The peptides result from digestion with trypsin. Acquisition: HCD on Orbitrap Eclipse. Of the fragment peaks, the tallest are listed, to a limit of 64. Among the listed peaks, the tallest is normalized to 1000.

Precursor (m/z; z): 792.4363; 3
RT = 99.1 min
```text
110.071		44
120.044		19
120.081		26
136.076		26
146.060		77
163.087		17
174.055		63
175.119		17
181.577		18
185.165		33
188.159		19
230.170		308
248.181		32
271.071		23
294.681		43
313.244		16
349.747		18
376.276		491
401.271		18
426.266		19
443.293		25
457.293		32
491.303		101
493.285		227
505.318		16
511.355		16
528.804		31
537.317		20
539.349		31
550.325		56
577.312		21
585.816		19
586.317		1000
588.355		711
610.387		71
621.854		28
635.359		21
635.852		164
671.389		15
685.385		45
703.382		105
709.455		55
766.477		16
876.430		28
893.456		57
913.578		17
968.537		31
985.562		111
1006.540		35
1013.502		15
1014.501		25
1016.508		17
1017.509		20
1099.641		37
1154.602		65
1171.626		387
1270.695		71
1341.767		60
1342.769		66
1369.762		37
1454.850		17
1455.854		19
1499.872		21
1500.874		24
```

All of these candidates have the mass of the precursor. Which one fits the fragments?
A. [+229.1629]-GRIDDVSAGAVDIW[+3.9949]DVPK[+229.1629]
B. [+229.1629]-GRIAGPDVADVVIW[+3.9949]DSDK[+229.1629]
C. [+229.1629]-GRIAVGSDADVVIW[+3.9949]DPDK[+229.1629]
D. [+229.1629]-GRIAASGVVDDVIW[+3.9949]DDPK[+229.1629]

C, namely [+229.1629]-GRIAVGSDADVVIW[+3.9949]DPDK[+229.1629]. Matched b and y ions: 6 for A, 3 for B, 17 for C and 11 for D.

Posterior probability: 0.90
Ion assignments:
- whole tag, 230.170
- y3²⁺, 294.681
- y1, 376.276
- b2-NH3, 426.266
- b2, 443.293
- y2, 491.303
- b8²⁺, 493.285
- b9²⁺, 528.804
- b3-NH3, 539.349
- b10-H2O²⁺, 577.312
- b10²⁺, 586.317
- y3, 588.355
- b4-NH3, 610.387
- b11²⁺, 635.852
- b12²⁺, 685.385
- y4, 703.382
- b5-NH3, 709.455
- b6-NH3, 766.477
- y5-NH3, 876.430
- y5, 893.456
- b8-NH3, 968.537
- b8, 985.562
- y6, 1006.540
- b10-NH3, 1154.602
- b10, 1171.626
- b11, 1270.695
- a12, 1341.767
- a12 13C, 1342.769
- b12, 1369.762